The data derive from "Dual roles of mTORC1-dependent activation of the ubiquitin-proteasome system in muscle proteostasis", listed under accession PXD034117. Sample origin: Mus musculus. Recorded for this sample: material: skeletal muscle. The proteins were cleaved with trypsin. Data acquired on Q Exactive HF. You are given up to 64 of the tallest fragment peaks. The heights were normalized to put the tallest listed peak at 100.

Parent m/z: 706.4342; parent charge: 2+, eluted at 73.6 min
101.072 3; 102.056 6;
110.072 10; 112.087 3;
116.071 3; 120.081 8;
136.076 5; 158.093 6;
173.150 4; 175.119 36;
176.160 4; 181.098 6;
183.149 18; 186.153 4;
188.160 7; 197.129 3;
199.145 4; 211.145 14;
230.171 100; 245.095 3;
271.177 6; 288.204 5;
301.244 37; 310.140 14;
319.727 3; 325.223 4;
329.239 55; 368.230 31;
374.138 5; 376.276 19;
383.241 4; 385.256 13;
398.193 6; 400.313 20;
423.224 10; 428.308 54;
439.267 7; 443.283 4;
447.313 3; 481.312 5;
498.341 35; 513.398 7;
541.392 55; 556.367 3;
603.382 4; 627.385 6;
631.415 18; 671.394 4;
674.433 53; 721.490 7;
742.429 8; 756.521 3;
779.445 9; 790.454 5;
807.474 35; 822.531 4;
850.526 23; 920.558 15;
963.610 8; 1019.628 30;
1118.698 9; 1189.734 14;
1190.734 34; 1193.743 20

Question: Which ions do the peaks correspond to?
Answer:
mz,ion
175.12,y1 +R
288.20,y2 +I
385.26,y3 +P
498.34,y4 +L
627.39,y5 +E
329.24,b1 +[TMT6plex]-V
428.31,b2 +V
541.39,b3 +L
158.09,y1-NH3
271.18,y2-NH3
368.23,y3-NH3
481.31,y4-NH3
807.47,y7-CH4SO
920.56,y8-CH4SO
1019.63,y9-CH4SO
850.53,b6-CH4SO
963.61,b7-CH4SO
301.24,a1
400.31,a2
513.40,a3
674.43,p-CH4SO(2+)
374.14,internal PM[Oxidation]E
102.06,immonium E
112.09,immonium R-NH3
230.17,cleaved tag

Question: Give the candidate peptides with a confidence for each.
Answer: {"[TMT6plex]-VVLPM[Oxidation]ELPIR": "firm, 99%"}

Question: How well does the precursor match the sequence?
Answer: Calculated m/z: 706.4309; error: +4.7 ppm.

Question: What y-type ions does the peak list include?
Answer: y1, y2, y3, y4 and y5.

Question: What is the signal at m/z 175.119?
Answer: m/z: 175.119 | Ion: y1 | Description: the last residue (R), charge 1+